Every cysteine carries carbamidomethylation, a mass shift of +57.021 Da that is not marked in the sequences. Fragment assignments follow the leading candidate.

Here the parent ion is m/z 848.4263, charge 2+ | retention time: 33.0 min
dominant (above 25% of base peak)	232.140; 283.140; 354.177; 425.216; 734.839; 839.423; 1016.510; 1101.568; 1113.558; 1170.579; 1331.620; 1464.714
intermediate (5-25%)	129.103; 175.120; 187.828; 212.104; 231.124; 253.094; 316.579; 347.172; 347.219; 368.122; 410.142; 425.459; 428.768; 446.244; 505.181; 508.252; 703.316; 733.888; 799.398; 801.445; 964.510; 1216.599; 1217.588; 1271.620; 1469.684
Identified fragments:
| m/z | ion |
|---|---|
| 175.120 | y1 +R |
| 232.140 | y2 +G |
| 347.172 | y3 +D |
| 801.445 | y7 |
| 964.510 | y8 +Y |
| 1101.568 | y9 +H |
| 1216.599 | y10 +D |
| 1331.620 | y11 +D |
| 734.839 | y12++ +H |
| 1464.714 | b12 |
| 347.219 | b3-H2O |
| 839.423 | precursor-H2O++ |
| 253.094 | int. HD |
| 368.122 | int. HDD |
| 505.181 | int. HDDH |
Interpretation: VKHDDHYELIVDGR - 0.99
Modified residues: none; Calculated mass: 1694.8376 Da; Error: +0.2 ppm; Intensity explained: 53%; Bonds covered: 9 of 13; Species: Homo sapiens; Observed mass: 1694.838 Da; Order not fixed by the main ion series: V1-K2, E8-V11

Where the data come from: Organism(s): Homo sapiens. Experimental condition: strain: U2OS; treatment: hydroxyurea; time: 2 h; extract: His10-SUMO-2 conjugate purification (denaturing). The protease here was trypsin. The experiment used HCD for fragmentation.